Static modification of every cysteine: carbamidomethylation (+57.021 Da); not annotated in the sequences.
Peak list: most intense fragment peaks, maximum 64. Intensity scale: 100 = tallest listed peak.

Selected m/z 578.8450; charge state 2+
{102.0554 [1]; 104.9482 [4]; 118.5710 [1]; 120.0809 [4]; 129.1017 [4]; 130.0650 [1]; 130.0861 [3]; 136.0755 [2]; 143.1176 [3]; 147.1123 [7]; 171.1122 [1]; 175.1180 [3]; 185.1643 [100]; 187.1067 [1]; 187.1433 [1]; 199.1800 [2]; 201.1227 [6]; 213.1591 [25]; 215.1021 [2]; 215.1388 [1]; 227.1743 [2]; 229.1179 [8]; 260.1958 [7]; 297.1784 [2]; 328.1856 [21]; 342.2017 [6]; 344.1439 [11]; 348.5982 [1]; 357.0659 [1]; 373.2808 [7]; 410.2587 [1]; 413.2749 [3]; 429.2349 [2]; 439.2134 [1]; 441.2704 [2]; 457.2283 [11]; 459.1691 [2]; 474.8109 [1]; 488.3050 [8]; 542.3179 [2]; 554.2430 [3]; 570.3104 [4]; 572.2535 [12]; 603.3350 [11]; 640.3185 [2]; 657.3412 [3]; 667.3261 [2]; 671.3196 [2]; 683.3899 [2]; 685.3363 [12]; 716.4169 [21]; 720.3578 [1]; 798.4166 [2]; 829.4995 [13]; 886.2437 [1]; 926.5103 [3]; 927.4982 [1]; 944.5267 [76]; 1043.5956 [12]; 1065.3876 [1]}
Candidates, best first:
1. LVDLLDDLLK [99%]
Formula: C53H93N11O17
Calculated mass: 1155.6751 Da
Matched intensity: 82%
Annotated peaks: 129.1017 is y1-H2O, 130.0861 is y1-NH3, 147.1123 is y1, 185.1643 is a2, 187.1067 is internal VD-CO, 199.1800 is internal LL-CO, 201.1227 is internal DL-CO, 213.1591 is b2, 215.1021 is internal VD, 227.1743 is internal LL, 229.1179 is internal DL, 260.1958 is y2, 328.1856 is b3, 342.2017 is internal DLL, 344.1439 is internal LDD, 373.2808 is y3, 413.2749 is a4, 441.2704 is b4, 457.2283 is internal DLLD, 488.3050 is y4, 603.3350 is y5, 716.4169 is y6, 829.4995 is y7, 926.5103 is y8-H2O, 927.4982 is y8-NH3, 944.5267 is y8, 1043.5956 is y9

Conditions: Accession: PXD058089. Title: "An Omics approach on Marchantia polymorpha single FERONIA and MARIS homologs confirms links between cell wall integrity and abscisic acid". The material is from Marchantia polymorpha. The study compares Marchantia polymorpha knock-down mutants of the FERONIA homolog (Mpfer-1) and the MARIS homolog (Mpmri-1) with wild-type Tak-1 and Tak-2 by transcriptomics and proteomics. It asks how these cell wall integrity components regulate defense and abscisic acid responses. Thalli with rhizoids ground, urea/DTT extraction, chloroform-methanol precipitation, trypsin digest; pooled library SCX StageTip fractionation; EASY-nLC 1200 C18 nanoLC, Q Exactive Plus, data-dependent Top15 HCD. Sample details: run type: fraction series; material: thallus with rhizoids; pooled conditions: Tak-1, Tak-2, Mpfer-1, Mpmri-1; extract: strong cation exchange fractionation; fraction: SCX fraction 8. Cleavage enzyme: trypsin. Instrument: Q Exactive Plus, HCD.